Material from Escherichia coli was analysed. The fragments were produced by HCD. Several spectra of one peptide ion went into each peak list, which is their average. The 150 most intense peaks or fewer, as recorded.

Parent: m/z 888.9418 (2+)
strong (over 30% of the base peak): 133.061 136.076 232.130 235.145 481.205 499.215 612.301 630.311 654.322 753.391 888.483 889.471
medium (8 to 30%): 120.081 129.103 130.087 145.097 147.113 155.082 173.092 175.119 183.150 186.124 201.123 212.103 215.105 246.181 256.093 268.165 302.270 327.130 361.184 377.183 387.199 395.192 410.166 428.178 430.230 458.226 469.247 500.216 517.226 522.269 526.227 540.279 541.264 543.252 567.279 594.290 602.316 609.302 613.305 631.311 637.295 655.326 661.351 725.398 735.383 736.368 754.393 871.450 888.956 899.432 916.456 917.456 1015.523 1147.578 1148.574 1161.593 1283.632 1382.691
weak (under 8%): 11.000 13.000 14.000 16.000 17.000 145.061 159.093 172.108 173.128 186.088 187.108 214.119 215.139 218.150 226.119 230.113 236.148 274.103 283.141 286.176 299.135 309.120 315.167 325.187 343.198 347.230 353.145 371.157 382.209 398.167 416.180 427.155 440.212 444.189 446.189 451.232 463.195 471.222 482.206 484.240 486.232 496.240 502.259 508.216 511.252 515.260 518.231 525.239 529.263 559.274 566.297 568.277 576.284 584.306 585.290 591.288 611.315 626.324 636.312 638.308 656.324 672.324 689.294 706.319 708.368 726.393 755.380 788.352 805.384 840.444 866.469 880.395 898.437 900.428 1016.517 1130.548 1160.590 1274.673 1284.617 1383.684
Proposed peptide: TAN[+0.9840]GTAIPIGGGSANVYVN
Confidence in the match: very likely, 90%
Elemental formula: C76H121N21O28
Monoisotopic mass: 1775.8690 Da
Explained intensity: 38%
Order not shown by the fragments: T1-A2, N3-T5, P8-I9, G10-N15
Ion assignments:
133.06: y1
136.08: imm Y
145.10: a2
155.08: b2-18
173.09: b2
212.10: GTA-18 internal
214.12: y2-18
215.11: y2-17
230.11: GTA internal
232.13: y2
256.09: N[+0.9840]GT-18 internal
268.17: PIG internal
274.10: N[+0.9840]GT internal
286.18: TAI internal
325.19: PIGG internal
327.13: b4-18
343.20: GTAI internal
377.18: y3-18
382.21: PIGGG internal
395.19: y3
428.18: b5-18
446.19: b5
469.25: PIGGGS internal
499.22: b6-18
500.22: b6-18 isotope
517.23: b6
518.23: b6 isotope
602.32: a7
612.30: b7-18
613.31: b7-18 isotope
630.31: b7
631.31: b7 isotope
805.38: y8-18
840.44: b9
888.96: parent^2
1130.55: y12-17
1147.58: y12
1148.57: y12 isotope
1283.63: b15
1284.62: b15 isotope
1382.69: b16
1383.68: b16 isotope